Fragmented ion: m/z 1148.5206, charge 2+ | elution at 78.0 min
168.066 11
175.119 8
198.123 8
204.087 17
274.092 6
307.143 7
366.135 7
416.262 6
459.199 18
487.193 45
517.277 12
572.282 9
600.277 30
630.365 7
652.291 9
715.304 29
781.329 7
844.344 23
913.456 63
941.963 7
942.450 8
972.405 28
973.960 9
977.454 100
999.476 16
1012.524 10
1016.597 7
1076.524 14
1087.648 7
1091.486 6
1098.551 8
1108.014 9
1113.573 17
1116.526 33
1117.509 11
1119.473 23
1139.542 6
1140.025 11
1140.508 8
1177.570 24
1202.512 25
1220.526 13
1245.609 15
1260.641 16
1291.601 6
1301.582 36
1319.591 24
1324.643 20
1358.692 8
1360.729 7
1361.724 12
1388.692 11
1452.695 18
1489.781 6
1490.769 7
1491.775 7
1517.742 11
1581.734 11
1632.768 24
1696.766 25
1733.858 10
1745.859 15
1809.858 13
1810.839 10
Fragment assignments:
- y8, 977.45
- y8-CH4SO, 913.46
- b4, 487.19
- b11-H2O, 1301.58
- precursor-CH4SO++, 1116.53
- b5, 600.28
- b6, 715.30
- b8, 972.41
- b10-H2O, 1202.51
- y14, 1696.77
- b11, 1319.59
- y10, 1177.57
- y14-CH4SO, 1632.77
- b7, 844.34
- b9, 1119.47
- y11, 1324.64
- y12, 1452.70
- a4, 459.20
- y10-CH4SO, 1113.57
- y11-CH4SO, 1260.64
- y15-CH4SO, 1745.86
- y9, 1076.52
- y15, 1809.86
- b10, 1220.53
- y13, 1581.73
- y13-CH4SO, 1517.74
- y12-CH4SO, 1388.69
- y9-CH4SO, 1012.52
- a5, 572.28
- y5, 652.29
- y16++, 973.96
- y1, 175.12
- y16-CH4SO++, 941.96
- y6, 781.33
- a9, 1091.49
- a11, 1291.60
Ranking: {"DSFHLDEQFTVPVEMM[+15.9949]QAR": 0.55, "DSFHLDEQFTVPVEM[+15.9949]MQAR": 0.40}
The peaks do not settle the modification site.
Measured neutral mass: 2295.027 Da

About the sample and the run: The sample under study is from Homo sapiens. Sample conditions: material: depleted plasma; treatment: adalimumab; clinical group: axial spondyloarthritis, non-responder. Protease for the digest: trypsin. Acquisition was done on Q Exactive HF.